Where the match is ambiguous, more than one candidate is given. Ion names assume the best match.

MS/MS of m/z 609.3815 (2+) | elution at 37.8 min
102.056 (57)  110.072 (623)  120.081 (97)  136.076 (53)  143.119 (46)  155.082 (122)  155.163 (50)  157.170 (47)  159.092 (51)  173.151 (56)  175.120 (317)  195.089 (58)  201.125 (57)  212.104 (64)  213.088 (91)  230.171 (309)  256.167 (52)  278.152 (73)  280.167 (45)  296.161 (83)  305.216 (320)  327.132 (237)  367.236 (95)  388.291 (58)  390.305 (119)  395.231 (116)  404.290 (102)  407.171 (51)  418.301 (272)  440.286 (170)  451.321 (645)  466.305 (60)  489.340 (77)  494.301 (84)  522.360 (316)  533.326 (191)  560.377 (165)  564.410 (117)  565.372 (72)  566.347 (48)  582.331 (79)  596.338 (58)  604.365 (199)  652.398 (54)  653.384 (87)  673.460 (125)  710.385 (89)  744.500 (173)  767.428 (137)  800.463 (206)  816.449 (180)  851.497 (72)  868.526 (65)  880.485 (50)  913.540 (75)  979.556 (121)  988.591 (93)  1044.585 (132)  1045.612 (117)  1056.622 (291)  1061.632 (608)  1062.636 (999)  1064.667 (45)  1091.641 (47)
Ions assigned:
102.056	Imm-E
175.120	y1
305.216	cleaved tag
390.305	a1
418.301	b1
489.340	b2
560.377	b3
673.460	b4
744.500	b5
800.463	y8
What it could be:
* (tmtpro)-LAAIAVAER (prob. 0.90)
PTMs: a TMTpro tag on the N-terminus
Formula: C48[13C]7H97N13[15N]2O15
Intensity explained: 19%
Cleavages seen: 6 of 8
From protein: 3'-5' RNA helicase YTHDC2 (Ythdc2, B2RR83)
Residues: 266-274
Species: Mus musculus
Order not fixed by the main ion series: V6-E8

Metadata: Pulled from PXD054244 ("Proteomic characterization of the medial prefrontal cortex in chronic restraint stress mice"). The analysed material came from Mus musculus. Experimental condition: material: medial prefrontal cortex. Digestion of the proteins employed trypsin. Mass spectrometer used: Orbitrap Fusion Lumos.